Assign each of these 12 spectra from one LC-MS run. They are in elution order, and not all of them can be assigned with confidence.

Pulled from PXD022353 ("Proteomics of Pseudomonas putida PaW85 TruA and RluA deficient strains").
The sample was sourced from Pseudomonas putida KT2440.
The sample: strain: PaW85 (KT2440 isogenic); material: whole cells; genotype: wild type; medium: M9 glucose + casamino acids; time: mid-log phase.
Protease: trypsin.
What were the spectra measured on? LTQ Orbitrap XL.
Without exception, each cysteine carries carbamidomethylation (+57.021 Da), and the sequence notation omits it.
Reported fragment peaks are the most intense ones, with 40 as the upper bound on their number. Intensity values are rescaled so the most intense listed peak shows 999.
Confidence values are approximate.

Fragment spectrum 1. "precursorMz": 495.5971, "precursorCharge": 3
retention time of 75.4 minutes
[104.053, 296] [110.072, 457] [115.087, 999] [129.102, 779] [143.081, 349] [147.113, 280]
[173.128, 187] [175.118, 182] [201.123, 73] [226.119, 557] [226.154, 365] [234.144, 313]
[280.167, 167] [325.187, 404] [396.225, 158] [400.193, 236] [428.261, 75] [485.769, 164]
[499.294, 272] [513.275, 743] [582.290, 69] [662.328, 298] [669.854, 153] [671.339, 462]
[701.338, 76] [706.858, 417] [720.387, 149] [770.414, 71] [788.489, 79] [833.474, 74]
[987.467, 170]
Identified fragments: 110.072 is H immonium; 115.087 is a2; 129.102 is y1-H2O; 143.081 is b2; 147.113 is y1; 234.144 is y2; 485.769 is y9++; 720.387 is y7; 833.474 is y8
Proposed peptide: AAEELHLTQSAVSK as its M+1 isotope
Conf.: probable, 90%
Matched intensity: 39%
Backbone bonds with an ion: 6 of 13
Taxon: Pseudomonas putida

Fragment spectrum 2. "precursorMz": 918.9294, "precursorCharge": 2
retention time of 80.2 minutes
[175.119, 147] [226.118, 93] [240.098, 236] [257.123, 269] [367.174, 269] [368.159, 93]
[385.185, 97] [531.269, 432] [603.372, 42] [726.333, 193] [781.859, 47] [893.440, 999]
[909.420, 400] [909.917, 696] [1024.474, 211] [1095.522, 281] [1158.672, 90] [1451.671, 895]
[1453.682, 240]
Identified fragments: 175.119 is y1; 226.118 is internal QP; 240.098 is b2-NH3; 257.123 is b2; 367.174 is b3-H2O; 368.159 is b3-NH3; 385.185 is b3; 531.269 is y4; 726.333 is y13++; 781.859 is y14-NH3++; 893.440 is y8; 909.420 is parent-H2O++; 909.917 is parent-NH3++; 1024.474 is y9; 1095.522 is y10; 1451.671 is y13
Proposed peptide: QQQPQMAMPGHAPMQR as its M+1 isotope
Conf.: probable, 90%
Matched intensity: 94%
Backbone bonds with an ion: 7 of 15
Taxon: Pseudomonas putida

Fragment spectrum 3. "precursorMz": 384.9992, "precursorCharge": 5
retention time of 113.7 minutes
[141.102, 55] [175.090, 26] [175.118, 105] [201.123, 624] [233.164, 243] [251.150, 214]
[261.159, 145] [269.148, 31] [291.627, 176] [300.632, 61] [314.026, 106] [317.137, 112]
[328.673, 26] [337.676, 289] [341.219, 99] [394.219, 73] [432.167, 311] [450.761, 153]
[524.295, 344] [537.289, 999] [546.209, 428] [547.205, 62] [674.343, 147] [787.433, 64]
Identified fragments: 175.118 is y1; 233.164 is internal IF-CO; 251.150 is internal LH; 261.159 is internal IF; 269.148 is y4++; 317.137 is b2; 337.676 is y5++; 394.219 is y6++; 432.167 is b3; 450.761 is y7++; 524.295 is y8++; 537.289 is y4; 546.209 is b4; 674.343 is y5; 787.433 is y6
Proposed peptide: RCDNVDIFILHPHQR as its M+1 isotope
Conf.: confident, 99%
Matched intensity: 75%
Backbone bonds with an ion: 9 of 14
Taxon: Pseudomonas putida

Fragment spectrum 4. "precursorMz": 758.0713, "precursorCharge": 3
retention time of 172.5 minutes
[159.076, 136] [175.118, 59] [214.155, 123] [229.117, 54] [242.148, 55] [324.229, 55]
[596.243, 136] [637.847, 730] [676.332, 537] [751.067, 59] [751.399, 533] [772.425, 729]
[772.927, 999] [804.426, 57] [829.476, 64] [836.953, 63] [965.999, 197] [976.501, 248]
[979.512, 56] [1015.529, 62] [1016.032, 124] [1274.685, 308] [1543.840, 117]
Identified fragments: 175.118 is y1; 214.155 is a2; 229.117 is internal VE; 242.148 is b2; 637.847 is y10++; 676.332 is y5; 751.399 is b7-H2O; 836.953 is y14++; 965.999 is y16++; 979.512 is b9-H2O; 1015.529 is y17++; 1016.032 is y17++ iso1; 1274.685 is y10
Proposed peptide: QLVEEGLVEPPKYLPEQFR as its M+1 isotope
Conf.: probable, 90%
Matched intensity: 53%
Backbone bonds with an ion: 6 of 18
Taxon: Pseudomonas putida

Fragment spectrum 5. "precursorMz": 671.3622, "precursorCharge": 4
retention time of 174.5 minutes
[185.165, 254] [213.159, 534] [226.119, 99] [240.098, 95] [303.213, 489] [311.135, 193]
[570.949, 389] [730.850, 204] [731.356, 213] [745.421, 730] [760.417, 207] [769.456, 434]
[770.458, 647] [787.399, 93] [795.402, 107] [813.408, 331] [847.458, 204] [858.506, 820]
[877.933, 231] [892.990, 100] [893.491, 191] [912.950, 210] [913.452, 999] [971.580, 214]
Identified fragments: 240.098 is b3-H2O; 303.213 is y2; 570.949 is b16+++; 730.850 is b14++; 731.356 is b14++ iso1; 745.421 is y6; 787.399 is b15++; 858.506 is y7; 892.990 is y15++; 893.491 is y15++ iso1; 971.580 is y8
Proposed peptide: AADFKGVAHNSAQYIHLLAEIEKR as its M+1 isotope
Conf.: probable, 90%
Matched intensity: 44%
Backbone bonds with an ion: 7 of 23
Taxon: Pseudomonas putida

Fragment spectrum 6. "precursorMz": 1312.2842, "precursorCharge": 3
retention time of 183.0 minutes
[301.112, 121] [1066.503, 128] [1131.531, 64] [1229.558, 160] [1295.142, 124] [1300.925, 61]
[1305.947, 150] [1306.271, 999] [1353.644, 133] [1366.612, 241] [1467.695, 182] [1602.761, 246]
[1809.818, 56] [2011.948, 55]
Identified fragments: 301.112 is b3; 1066.503 is y9; 1131.531 is y20++; 1229.558 is y10; 1305.947 is parent-H2O+++; 1306.271 is parent-NH3+++; 1366.612 is y11; 1602.761 is y29++; 1809.818 is b16; 2011.948 is y18
Proposed peptide: NGEWDKGTLTEDNVLHISEGSTALHYGQQCFEGLK as its M+1 isotope
Conf.: possible, 55%

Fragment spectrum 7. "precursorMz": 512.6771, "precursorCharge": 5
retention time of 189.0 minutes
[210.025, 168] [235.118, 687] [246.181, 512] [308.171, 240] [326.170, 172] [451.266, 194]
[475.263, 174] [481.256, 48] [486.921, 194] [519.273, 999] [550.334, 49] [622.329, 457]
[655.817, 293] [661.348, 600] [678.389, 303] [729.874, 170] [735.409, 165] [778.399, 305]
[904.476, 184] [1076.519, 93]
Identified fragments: 235.118 is internal PH; 246.181 is y2; 308.171 is internal GLH; 326.170 is internal PLD; 481.256 is y21^5; 486.921 is y12+++; 519.273 is y13+++; 661.348 is y11++; 678.389 is b7; 729.874 is y12++; 778.399 is y13++
Proposed peptide: VGLHLTGPLDPHTGWIRDFAEVK as its M+1 isotope
Conf.: possible, 60%

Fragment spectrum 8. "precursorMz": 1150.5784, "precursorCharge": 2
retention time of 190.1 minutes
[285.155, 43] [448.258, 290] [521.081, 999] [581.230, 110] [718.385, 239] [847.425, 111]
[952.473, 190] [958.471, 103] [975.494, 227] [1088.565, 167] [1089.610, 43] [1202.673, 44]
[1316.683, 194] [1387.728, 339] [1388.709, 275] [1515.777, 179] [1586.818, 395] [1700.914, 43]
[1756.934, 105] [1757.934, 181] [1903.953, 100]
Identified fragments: 448.258 is y4; 581.230 is b6-H2O; 718.385 is y7; 847.425 is y8; 958.471 is y9-NH3; 975.494 is y9; 1088.565 is y10; 1316.683 is y12; 1387.728 is y13; 1515.777 is y14; 1586.818 is y15; 1756.934 is y17; 1757.934 is y17 iso1
Proposed peptide: SYAGYGLAQADLIQEGNVGLMK as its M+2 isotope
Conf.: probable, 90%
Matched intensity: 60%
Backbone bonds with an ion: 10 of 21
Taxon: Pseudomonas putida

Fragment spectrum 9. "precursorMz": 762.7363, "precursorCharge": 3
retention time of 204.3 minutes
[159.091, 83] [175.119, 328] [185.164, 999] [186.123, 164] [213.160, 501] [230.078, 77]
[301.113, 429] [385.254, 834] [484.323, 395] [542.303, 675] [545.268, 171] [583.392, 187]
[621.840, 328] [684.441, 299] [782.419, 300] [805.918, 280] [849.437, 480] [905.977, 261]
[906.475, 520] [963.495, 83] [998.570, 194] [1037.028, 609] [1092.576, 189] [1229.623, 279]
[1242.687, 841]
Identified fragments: 175.119 is y1; 185.164 is a2; 213.160 is b2; 545.268 is y5; 805.918 is y15++; 849.437 is y16++; 905.977 is y17++; 906.475 is y8; 963.495 is y18++; 1037.028 is y19++; 1092.576 is y10; 1229.623 is y11
Proposed peptide: LVFDLSGPVQHSVFTLSAPDR as its M+1 isotope
Conf.: confident, 99%
Matched intensity: 49%
Backbone bonds with an ion: 10 of 20
Taxon: Pseudomonas putida

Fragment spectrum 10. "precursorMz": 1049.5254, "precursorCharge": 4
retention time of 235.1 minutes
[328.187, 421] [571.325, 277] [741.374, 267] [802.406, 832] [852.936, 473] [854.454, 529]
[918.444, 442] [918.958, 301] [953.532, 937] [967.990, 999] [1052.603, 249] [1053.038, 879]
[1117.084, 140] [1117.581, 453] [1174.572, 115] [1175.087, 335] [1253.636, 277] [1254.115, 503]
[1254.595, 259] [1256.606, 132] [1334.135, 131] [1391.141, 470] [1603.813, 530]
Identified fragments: 328.187 is b3; 571.325 is y5; 741.374 is b7; 802.406 is y15++; 852.936 is y16++; 854.454 is b8; 953.532 is b9; 1052.603 is b10; 1256.606 is y12; 1603.813 is y15
Proposed peptide: LVDVAQDLVVTEIDCGTDQGLVM(+15.99)TPHIEGGDVVEPLGER as its M+3 isotope
Conf.: possible, 60%

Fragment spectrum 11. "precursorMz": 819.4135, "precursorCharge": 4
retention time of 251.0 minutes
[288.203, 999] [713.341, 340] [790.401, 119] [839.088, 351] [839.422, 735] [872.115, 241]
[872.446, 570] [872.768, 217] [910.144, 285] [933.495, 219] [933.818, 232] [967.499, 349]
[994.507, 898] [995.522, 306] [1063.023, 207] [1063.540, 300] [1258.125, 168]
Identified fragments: 288.203 is y2; 839.088 is y22+++; 839.422 is y22+++ iso1; 872.115 is y23+++; 872.446 is y15-H2O++; 933.495 is y25+++; 994.507 is y17++; 1063.023 is y18++; 1063.540 is b21-H2O++; 1258.125 is y22++
Proposed peptide: N(+0.98)GTTTALVFGSVHPESVNALFEEAERLDLR as its M+1 isotope
Conf.: possible, 55%

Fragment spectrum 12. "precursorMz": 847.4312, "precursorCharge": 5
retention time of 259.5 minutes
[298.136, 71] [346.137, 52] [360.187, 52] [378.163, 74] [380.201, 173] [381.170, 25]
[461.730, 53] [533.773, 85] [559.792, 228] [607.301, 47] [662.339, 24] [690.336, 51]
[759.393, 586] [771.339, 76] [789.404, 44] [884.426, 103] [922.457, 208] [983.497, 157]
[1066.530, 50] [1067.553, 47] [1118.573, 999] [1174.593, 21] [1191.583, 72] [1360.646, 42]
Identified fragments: 298.136 is internal PAE; 360.187 is internal PVY; 378.163 is internal TFE; 380.201 is y7++; 461.730 is y8++; 559.792 is y10++; 662.339 is y6; 759.393 is y7; 771.339 is b7; 884.426 is b8; 922.457 is y8; 983.497 is b9; 1066.530 is b10-H2O; 1118.573 is y10; 1360.646 is b12
Proposed peptide: QLADEVDLVTFEFESVPAETVAFLSQFVPVYPSAESLR as its M+3 isotope
Conf.: possible, 60%